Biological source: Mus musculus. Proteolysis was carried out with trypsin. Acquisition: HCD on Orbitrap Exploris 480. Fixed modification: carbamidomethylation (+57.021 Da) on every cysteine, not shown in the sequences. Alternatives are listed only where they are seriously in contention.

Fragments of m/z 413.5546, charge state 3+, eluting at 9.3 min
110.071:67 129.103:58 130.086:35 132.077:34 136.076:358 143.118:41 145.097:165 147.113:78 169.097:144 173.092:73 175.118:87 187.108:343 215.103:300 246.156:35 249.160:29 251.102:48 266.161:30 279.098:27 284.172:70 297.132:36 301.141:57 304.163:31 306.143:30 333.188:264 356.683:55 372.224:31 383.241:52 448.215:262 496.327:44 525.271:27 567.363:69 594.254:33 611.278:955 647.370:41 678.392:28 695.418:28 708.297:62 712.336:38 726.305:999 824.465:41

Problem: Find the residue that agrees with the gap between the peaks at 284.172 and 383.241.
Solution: Here the gap is 99.069, a match for valine (V) with its residue mass of 99.068.

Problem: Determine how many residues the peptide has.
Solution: 11 residues in total.

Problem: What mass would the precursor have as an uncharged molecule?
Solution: With 1.00728 as the proton mass, (m/z − 1.00728) × 3 = 1237.642 Da.

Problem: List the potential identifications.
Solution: TANQEQAIVHK, probability 0.99

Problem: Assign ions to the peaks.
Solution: 110.07 [Imm-H]; 129.10 [y1-18]; 130.09 [y1-17]; 145.10 [a2]; 147.11 [y1]; 173.09 [b2]; 266.16 [y2-18]; 284.17 [y2]; 383.24 [y3]; 496.33 [y4]; 525.27 [y9-17^2]; 567.36 [y5]; 678.39 [y6-17]; 695.42 [y6]; 726.31 [b7-17]; 824.47 [y7]